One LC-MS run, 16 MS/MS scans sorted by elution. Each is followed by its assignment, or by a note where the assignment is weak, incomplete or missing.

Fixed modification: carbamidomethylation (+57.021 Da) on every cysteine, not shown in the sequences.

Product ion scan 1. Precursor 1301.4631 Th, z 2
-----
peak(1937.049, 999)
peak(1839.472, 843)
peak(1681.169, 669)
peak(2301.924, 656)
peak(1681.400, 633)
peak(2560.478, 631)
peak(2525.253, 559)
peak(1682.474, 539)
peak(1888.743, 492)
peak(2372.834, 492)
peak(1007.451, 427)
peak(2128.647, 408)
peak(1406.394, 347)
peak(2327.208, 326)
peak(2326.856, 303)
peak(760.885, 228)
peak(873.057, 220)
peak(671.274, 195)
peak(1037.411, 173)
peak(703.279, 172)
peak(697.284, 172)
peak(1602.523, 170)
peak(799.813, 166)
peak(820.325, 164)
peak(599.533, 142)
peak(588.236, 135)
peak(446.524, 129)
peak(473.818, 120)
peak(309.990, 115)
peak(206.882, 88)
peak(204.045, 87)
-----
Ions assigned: no ion series assigned
Possible identities: not identified

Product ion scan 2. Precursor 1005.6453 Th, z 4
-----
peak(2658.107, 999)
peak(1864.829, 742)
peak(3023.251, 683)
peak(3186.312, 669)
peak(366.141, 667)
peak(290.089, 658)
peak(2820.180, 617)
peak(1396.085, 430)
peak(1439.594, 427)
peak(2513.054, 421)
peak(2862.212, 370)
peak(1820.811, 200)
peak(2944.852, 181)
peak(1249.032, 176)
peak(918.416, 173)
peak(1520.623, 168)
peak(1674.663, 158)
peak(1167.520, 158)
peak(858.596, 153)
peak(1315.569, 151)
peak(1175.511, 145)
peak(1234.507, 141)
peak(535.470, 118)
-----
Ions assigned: no ion series assigned
Possible identities: unknown

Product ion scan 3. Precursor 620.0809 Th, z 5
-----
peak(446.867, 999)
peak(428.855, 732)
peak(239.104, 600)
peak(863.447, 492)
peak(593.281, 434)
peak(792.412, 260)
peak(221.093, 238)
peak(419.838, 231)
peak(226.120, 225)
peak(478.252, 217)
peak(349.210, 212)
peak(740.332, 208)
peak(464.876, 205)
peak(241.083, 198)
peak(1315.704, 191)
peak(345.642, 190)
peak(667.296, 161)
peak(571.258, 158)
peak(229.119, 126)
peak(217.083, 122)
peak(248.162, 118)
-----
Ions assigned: no ion series assigned
Possible identities: no reliable match

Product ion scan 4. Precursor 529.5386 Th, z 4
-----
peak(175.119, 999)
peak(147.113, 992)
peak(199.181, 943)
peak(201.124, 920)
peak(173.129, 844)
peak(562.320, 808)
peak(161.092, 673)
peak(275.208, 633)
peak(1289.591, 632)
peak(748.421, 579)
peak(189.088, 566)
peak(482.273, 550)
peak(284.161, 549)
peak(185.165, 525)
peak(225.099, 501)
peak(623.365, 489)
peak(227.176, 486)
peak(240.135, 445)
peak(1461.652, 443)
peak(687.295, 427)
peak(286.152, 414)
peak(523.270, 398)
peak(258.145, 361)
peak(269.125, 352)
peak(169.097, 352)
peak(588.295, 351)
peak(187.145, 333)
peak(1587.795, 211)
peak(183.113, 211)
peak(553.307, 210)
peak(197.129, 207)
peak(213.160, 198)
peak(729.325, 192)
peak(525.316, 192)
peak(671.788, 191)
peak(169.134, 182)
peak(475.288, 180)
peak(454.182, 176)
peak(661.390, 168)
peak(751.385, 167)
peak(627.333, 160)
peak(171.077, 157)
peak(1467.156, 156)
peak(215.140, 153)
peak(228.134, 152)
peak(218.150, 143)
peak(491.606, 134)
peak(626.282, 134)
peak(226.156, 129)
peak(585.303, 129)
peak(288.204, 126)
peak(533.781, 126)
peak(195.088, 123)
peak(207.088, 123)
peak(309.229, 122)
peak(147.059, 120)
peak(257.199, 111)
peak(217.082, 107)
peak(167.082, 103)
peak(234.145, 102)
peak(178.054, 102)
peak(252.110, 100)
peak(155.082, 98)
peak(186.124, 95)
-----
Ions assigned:
147.113 y1
161.092 a2
171.077 b2-H2O
189.088 b2
240.135 internal VSA-H2O
257.199 y2-H2O
258.145 internal VSA
275.208 y2
284.161 b3-H2O
475.288 y4
562.320 y5
661.390 y6
748.421 y7
1587.795 y15
Possible identities:
1. STIILSHSGKEDVSVSAEKK, 90%
Elemental formula: C90H155N25O33; Error: +1.6 ppm; From protein: Major facilitator superfamily-related transporter, putative (PF3D7_1129900, Q8II64); Position in protein: 7-26; Protein's organism: Plasmodium falciparum

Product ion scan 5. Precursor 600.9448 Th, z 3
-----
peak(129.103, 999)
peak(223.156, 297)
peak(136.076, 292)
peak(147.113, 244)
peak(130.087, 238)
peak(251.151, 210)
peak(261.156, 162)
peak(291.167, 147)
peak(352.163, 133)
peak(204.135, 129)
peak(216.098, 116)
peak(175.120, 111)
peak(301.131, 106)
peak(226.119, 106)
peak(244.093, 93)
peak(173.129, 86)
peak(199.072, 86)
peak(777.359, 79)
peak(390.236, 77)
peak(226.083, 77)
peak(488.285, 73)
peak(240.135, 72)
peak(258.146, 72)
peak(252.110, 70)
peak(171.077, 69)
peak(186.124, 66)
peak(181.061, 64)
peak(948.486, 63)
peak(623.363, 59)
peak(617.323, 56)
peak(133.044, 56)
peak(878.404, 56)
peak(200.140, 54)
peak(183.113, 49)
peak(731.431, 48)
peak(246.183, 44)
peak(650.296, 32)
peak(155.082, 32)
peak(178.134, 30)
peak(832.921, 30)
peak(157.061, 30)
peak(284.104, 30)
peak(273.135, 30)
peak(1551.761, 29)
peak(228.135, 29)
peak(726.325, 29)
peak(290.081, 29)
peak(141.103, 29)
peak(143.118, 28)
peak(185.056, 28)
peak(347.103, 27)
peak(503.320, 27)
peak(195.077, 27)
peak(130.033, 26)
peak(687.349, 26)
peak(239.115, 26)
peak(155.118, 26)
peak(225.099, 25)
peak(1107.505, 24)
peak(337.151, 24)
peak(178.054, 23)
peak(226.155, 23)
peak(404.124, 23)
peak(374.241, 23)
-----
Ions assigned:
129.103 y1-H2O
130.087 y1-NH3
133.044 imm(C(cam))
147.113 y1
216.098 a2
226.083 b2-H2O
244.093 b2
261.156 y2
352.163 internal VDH
374.241 y3
404.124 internal CEN
488.285 y4
617.323 y5
777.359 y6
878.404 y7
1107.505 y9
Possible identities:
1. NEVDHVTQTCENINK, 99%
Elemental formula: C72H117N23O29S; Error: +1.0 ppm; From protein: AAA family ATPase, putative (PF3D7_0814300, Q8IAX9); Position in protein: 476-490; Protein's organism: Plasmodium falciparum

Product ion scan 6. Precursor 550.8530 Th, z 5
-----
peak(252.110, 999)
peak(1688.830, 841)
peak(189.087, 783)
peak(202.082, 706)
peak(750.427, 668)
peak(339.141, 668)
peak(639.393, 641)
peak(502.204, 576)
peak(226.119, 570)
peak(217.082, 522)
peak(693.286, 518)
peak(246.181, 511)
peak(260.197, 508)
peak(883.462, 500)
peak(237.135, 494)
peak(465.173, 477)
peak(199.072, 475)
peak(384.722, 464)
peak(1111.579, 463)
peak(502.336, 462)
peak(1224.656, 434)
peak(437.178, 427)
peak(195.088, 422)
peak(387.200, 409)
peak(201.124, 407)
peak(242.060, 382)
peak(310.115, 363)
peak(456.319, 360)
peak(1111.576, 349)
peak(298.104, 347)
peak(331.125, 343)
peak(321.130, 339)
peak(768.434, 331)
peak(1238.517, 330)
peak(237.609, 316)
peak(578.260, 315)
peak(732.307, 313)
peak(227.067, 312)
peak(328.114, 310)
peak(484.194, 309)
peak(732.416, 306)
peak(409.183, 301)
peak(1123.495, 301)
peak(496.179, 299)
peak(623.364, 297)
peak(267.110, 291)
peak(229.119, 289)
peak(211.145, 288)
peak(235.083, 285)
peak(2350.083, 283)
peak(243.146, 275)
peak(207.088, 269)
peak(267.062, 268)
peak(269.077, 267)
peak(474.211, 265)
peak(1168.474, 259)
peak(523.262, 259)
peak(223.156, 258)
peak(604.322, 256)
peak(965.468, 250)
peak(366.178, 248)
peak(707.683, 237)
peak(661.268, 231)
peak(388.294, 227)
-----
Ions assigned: no ion series assigned
Possible identities: no reliable match

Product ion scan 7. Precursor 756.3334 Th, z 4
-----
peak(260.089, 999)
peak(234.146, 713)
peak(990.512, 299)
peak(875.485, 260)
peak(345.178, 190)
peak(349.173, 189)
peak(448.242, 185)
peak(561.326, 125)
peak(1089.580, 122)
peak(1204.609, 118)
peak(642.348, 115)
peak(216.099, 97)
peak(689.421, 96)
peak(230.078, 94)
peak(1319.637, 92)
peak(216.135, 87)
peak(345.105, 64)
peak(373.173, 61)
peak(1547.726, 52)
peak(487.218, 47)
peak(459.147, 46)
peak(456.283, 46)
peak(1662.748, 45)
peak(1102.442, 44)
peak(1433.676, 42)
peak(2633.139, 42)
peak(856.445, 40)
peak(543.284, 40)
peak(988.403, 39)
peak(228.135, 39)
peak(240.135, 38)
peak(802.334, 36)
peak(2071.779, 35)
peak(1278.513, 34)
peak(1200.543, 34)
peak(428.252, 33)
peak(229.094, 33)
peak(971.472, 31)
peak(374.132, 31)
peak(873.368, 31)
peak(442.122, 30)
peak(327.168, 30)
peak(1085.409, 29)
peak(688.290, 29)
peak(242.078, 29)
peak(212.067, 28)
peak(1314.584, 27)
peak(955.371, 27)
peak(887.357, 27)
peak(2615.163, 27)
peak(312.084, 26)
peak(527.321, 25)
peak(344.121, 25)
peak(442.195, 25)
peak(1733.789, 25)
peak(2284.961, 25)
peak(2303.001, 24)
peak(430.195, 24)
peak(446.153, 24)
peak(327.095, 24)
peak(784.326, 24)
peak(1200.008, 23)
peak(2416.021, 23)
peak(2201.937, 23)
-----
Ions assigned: no ion series assigned
Possible identities: no peptide assigned

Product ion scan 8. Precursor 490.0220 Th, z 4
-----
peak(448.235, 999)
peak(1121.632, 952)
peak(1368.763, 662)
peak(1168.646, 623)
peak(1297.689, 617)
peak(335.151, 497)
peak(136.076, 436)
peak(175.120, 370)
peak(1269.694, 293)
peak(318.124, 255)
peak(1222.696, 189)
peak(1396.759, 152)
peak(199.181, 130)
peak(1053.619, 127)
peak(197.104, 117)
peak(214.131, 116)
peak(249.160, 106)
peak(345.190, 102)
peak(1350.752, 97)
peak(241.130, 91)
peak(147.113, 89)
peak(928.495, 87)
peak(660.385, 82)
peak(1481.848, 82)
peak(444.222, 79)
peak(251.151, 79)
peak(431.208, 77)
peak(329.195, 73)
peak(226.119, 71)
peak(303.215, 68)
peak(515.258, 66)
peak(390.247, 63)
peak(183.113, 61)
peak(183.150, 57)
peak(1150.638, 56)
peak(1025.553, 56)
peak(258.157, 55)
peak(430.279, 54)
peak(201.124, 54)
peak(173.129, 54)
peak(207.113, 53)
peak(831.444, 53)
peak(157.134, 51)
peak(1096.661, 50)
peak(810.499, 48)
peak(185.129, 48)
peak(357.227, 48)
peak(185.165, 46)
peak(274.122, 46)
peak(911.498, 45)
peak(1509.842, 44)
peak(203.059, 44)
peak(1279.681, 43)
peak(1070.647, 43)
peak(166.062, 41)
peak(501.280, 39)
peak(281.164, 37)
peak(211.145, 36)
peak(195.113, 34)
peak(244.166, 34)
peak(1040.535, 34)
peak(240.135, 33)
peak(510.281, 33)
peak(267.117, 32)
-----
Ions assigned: no ion series assigned
Possible identities: unassigned

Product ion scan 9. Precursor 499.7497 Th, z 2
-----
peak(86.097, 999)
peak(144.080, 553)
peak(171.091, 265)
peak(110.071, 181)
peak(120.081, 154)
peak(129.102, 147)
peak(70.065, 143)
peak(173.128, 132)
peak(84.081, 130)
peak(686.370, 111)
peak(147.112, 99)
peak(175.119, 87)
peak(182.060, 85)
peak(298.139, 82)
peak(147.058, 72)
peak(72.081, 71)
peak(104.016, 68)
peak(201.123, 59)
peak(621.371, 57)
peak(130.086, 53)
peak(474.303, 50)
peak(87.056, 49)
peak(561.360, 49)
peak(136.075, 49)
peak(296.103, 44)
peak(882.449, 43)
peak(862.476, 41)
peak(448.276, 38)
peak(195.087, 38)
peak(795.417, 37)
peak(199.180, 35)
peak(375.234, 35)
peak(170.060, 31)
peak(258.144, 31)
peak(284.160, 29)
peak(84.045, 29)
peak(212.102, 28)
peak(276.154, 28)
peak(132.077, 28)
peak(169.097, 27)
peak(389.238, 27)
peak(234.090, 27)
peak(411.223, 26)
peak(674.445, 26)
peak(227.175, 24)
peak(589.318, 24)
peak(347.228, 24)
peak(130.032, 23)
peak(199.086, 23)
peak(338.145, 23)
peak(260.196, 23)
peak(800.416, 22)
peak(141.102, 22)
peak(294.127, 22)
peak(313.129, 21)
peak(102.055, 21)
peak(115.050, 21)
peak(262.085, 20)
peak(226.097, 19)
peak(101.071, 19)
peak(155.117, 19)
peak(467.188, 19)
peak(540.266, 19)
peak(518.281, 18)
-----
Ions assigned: no ion series assigned
Possible identities: no reliable match

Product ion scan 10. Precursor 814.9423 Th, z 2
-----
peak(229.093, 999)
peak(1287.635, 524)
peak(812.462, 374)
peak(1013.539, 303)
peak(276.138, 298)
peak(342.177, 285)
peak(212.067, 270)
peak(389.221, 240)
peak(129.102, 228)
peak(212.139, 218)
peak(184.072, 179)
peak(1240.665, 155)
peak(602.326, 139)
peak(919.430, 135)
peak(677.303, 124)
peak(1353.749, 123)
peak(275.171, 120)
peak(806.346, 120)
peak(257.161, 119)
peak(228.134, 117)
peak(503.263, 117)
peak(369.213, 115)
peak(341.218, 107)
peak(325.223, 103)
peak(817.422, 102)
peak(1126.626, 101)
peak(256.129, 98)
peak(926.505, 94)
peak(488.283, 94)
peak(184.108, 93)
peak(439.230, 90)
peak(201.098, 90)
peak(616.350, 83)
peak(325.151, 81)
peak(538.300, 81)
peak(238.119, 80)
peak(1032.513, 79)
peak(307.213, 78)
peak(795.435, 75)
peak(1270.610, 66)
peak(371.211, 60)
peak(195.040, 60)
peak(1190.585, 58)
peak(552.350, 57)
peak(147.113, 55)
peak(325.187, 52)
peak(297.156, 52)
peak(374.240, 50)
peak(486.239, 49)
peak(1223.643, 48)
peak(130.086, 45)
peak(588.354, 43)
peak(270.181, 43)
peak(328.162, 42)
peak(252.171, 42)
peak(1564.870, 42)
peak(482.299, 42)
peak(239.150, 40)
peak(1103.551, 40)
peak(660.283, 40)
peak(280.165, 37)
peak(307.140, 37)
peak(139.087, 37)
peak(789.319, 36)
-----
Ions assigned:
129.102 y1-H2O
130.086 y1-NH3
147.113 y1
212.139 b2-CH4SO
257.161 y2-H2O
275.171 y2
276.138 b2
325.187 internal NPL
325.223 b3-CH4SO
328.162 internal NNV
341.218 internal LNI
342.177 internal LNN
371.211 b3-H2O
374.240 y3
389.221 b3
439.230 internal NPLN
486.239 b4-NH3
488.283 y4
503.263 b4
538.300 internal PLNNV
552.350 b5-CH4SO
588.354 a5
602.326 y5
616.350 b5
795.435 y7-NH3
812.462 y7
817.422 b7
926.505 y8
1013.539 y9
1126.626 y10
1223.643 y11-NH3
1240.665 y11
1353.749 y12
Possible identities:
1. M[+15.9949]KLNISNPLNNVQK, 99%
Elemental formula: C69H121N21O22S; Error: -0.9 ppm; From protein: 40S ribosomal protein S6 (PF3D7_1342000, Q8IDR9); Position in protein: 1-14; Protein's organism: Plasmodium falciparum

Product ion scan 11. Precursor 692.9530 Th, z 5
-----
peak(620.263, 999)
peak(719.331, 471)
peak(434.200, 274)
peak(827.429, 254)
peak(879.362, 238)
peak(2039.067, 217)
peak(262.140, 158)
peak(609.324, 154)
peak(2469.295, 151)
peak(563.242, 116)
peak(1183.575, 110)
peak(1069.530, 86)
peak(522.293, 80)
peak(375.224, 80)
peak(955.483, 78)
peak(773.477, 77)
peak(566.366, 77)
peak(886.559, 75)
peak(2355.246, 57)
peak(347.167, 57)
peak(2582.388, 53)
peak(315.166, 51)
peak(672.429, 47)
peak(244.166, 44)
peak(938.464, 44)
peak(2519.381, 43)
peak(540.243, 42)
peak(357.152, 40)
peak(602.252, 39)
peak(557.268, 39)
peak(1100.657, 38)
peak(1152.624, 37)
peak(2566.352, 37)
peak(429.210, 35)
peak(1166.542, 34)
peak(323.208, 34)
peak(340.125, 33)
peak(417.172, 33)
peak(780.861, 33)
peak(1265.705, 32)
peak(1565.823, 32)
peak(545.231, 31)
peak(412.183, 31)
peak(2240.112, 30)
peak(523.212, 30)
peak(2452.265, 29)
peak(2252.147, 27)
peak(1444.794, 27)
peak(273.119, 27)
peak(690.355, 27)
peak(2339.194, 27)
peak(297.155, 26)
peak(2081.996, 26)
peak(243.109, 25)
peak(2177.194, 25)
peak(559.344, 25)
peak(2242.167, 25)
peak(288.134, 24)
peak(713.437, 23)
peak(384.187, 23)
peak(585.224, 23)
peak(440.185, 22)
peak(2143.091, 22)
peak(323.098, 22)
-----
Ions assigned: no ion series assigned
Possible identities: none found
A peptide near this m/z would explain some peaks: SLNNQFASFIDK (2+), giving y2 262.140, b3 315.166, y3 375.224, b4 429.210, y4 522.293, b5 557.268, y5 609.324, y7 827.429, y8 955.483, y9 1069.530, y10 1183.575

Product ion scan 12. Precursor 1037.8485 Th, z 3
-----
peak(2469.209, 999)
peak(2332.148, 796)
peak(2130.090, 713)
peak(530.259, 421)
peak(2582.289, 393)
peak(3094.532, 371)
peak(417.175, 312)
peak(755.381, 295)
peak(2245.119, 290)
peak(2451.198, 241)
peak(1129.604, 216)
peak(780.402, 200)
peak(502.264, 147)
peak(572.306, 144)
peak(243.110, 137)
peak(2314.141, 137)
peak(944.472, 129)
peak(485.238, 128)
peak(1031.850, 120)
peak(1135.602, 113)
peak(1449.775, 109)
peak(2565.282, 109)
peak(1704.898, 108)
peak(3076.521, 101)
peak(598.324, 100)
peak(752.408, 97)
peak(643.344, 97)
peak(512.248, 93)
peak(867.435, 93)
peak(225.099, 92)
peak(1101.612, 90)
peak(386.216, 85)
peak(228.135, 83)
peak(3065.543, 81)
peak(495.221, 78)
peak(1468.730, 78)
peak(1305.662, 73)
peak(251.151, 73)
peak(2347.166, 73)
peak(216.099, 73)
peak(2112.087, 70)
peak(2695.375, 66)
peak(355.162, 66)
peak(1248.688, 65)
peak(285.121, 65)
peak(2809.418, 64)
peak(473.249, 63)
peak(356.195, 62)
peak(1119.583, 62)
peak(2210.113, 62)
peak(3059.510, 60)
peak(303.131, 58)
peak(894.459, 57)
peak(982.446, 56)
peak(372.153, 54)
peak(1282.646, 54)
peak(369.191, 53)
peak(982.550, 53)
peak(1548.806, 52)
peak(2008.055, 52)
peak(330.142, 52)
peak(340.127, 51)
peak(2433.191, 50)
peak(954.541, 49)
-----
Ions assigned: no ion series assigned
Possible identities: no reliable match

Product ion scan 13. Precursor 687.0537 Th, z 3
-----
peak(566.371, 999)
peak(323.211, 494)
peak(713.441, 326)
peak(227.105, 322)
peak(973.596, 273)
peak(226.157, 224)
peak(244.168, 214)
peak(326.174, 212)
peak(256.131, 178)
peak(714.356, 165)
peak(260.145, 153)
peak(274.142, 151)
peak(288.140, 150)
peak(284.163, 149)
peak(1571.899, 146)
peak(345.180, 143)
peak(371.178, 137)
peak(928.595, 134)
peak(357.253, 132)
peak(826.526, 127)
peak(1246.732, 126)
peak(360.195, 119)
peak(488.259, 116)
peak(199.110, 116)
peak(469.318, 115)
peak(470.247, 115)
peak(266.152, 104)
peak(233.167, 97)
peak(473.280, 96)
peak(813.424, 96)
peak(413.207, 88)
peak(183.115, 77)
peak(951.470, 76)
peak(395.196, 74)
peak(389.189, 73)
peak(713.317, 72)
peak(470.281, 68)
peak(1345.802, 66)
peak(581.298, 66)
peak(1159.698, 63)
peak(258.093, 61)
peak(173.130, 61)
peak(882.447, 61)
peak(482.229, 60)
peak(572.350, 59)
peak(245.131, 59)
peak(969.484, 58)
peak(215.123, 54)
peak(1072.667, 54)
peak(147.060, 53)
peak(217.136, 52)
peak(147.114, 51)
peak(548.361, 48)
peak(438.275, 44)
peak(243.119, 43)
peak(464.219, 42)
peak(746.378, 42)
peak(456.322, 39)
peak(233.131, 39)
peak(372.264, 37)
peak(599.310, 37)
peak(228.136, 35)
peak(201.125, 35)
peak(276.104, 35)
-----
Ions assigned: no ion series assigned
Possible identities: not identified

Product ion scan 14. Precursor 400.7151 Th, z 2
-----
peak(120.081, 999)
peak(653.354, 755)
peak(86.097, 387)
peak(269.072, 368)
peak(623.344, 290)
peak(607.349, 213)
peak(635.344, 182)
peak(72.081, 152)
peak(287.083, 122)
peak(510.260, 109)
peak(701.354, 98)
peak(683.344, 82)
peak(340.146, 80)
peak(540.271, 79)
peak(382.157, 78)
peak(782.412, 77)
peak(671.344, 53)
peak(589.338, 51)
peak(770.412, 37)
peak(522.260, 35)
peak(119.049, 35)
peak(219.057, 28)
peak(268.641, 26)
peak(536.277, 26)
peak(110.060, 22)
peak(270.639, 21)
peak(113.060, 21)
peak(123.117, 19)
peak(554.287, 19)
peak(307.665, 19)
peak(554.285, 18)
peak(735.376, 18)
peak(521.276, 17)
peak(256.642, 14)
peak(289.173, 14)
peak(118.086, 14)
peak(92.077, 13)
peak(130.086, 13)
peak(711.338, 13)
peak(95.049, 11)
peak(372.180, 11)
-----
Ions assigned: no ion series assigned
Possible identities: unassigned

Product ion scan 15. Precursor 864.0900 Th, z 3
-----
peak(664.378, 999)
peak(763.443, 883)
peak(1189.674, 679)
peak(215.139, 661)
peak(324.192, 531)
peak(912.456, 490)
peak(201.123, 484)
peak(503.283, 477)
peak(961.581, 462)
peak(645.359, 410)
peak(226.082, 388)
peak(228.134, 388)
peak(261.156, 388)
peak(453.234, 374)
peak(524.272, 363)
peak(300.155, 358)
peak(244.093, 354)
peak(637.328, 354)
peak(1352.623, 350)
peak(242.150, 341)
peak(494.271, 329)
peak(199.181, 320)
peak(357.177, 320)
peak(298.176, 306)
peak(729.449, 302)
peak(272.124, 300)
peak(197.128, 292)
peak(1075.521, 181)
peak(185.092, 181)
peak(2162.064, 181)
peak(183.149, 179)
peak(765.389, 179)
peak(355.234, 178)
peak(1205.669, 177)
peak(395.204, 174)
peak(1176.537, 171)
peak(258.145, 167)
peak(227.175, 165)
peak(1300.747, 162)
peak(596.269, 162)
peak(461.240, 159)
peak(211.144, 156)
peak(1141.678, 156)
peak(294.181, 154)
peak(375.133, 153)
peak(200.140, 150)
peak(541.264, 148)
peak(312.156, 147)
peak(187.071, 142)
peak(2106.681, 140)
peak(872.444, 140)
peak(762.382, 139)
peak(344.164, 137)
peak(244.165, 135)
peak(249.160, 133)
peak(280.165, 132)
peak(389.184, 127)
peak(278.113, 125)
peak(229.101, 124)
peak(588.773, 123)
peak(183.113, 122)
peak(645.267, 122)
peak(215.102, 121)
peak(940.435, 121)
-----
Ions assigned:
215.139 a2
637.328 y5
765.389 y6
912.456 y7
1075.521 y8
1352.623 y10
Possible identities:
1. IEENLPSLNEVYNYFQDFLSR, 85%
Elemental formula: C118H172N28O38; Error: +3.6 ppm; From protein: DNA helicase (PF3D7_1211700, Q8I5T4); Position in protein: 27-47; Protein's organism: Plasmodium falciparum

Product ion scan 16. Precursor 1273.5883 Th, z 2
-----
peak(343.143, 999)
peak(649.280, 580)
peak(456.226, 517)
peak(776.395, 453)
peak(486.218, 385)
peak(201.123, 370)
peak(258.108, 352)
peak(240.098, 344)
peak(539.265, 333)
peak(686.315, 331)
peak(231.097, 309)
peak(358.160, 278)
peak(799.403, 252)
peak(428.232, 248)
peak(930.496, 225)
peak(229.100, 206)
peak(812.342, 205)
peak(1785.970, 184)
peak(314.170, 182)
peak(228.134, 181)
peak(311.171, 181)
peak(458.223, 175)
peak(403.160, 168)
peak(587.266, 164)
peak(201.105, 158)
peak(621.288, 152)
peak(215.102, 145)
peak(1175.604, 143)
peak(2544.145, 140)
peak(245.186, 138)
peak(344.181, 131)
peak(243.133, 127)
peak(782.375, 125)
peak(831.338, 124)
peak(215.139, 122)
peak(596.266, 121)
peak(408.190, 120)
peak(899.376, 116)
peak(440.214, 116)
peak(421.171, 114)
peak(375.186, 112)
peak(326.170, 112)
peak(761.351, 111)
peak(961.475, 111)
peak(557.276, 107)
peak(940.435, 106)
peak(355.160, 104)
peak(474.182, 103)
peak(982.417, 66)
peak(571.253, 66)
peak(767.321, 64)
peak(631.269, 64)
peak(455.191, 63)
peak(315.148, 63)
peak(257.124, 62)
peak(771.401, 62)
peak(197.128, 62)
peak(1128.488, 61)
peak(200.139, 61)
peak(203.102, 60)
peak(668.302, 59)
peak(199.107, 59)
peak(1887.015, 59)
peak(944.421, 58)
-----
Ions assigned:
201.123 a2
245.186 y2
326.170 internal ITE-H2O
343.143 internal PMN
344.181 internal ITE
358.160 b3
403.160 internal EQY-H2O
421.171 internal EQY
455.191 internal QYY
456.226 internal PMNI
458.223 a4
474.182 internal MPMN
486.218 b4
557.276 internal PMNIT
621.288 a5
631.269 b5-H2O
649.280 b5
686.315 internal PMNITE
812.342 b6
899.376 b7
930.496 y8
982.417 b8-H2O
1128.488 b9
Possible identities:
1. DIEQYYSTQIDEMPMNITELL, 90%
Elemental formula: C111H172N24O40S2; Error: +0.6 ppm; From protein: RNA helicase (PF3D7_0422700, Q8IFN9); Position in protein: 370-390; Protein's organism: Plasmodium falciparum

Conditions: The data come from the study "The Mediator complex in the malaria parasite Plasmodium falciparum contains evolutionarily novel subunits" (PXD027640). Derived from Plasmodium falciparum 3D7. The study asks whether Plasmodium falciparum has a Mediator complex. It identifies interaction partners of the conserved Mediator subunit PfMed31 by co-immunoprecipitation of HA-tagged PfMed31 from parasites, followed by mass spectrometry. Only one pull-down run is deposited. The proteins underwent trypsin digestion. MS instrument: Q Exactive.